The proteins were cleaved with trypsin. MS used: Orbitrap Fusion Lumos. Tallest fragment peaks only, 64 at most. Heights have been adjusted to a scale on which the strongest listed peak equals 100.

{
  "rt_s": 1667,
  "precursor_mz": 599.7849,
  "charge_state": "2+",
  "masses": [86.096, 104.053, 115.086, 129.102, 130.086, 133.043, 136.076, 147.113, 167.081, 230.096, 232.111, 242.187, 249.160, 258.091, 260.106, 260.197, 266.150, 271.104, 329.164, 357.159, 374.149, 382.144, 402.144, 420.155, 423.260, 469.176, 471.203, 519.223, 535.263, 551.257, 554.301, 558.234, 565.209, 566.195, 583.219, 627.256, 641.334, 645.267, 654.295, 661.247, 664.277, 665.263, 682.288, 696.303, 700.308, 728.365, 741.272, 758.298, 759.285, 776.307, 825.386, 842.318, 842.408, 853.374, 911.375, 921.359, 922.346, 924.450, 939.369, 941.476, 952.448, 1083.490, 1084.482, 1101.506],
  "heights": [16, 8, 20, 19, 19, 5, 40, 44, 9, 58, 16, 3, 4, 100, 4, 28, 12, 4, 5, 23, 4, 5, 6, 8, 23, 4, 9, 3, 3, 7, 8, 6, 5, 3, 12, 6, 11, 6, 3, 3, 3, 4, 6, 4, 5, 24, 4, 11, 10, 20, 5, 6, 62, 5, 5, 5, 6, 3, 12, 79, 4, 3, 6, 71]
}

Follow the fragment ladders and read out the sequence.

The precursor appears at m/z 599.7849 with charge 2+; its neutral mass is 1197.555 Da.

y series | from C-terminus | start H2O + H+ (19.018):
y1 147.113: +128.095 = K
y2 260.197: +113.084 = L/I
y3 423.260: +163.063 = Y
y4 554.301: +131.041 = M
y5 641.334: +87.033 = S
y6 728.365: +87.031 = S
y7 842.408: +114.043 = N
y8 941.476: +99.068 = V
y9 1101.506: +160.030 = C(+57.02)
Gap between the last y ion and the whole peptide (MH+): 97.06 = P

b ions read from the N-terminal end; the starting point is a proton (1.007):
b2 258.091: +257.084 = a gap that could be C(+57.02) + P, or E + Q
b3 357.159: +99.068 = V
b4 471.203: +114.044 = N
b5 558.234: +87.031 = S
b6 645.267: +87.033 = S
b7 776.307: +131.040 = M
b8 939.369: +163.062 = Y
Step from the last b ion to MH+ less water: 241.18 = a gap that could be K + L/I

The matched sequence, PC[Carbamidomethyl]VNSSMYIK, has a theoretical mass of 1197.552 Da. The steps do not tell L from I, so the letters chosen there are not shown by the ladders.

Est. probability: 99%
Fragment assignments: 147.11 y1+, 260.20 y2+, 423.26 y3+, 554.30 y4+, 641.33 y5+, 728.37 y6+, 842.41 y7+, 941.48 y8+, 1101.51 y9+, 551.26 y9++, 258.09 b2+, 357.16 b3+, 471.20 b4+, 558.23 b5+, 645.27 b6+, 776.31 b7+, 939.37 b8+, 129.10 y1-H2O+, 130.09 y1-NH3+, 242.19 y2-H2O+, 825.39 y7-NH3+, 924.45 y8-NH3+, 1083.49 y9-H2O+, 1084.48 y9-NH3+, 627.26 b6-H2O+, 758.30 b7-H2O+, 759.29 b7-NH3+, 921.36 b8-H2O+, 922.35 b8-NH3+, 230.10 a2+, 329.16 a3+, 911.38 a8+, 232.11 int C[Carbamidomethyl]V-CO, 260.11 int C[Carbamidomethyl]V, 374.15 int C[Carbamidomethyl]VN, 382.14 int SMY, 420.16 int NSSM, 469.18 int SSMY, 86.10 imm. L/I, 104.05 imm. M, 133.04 imm. C(cam), 136.08 imm. Y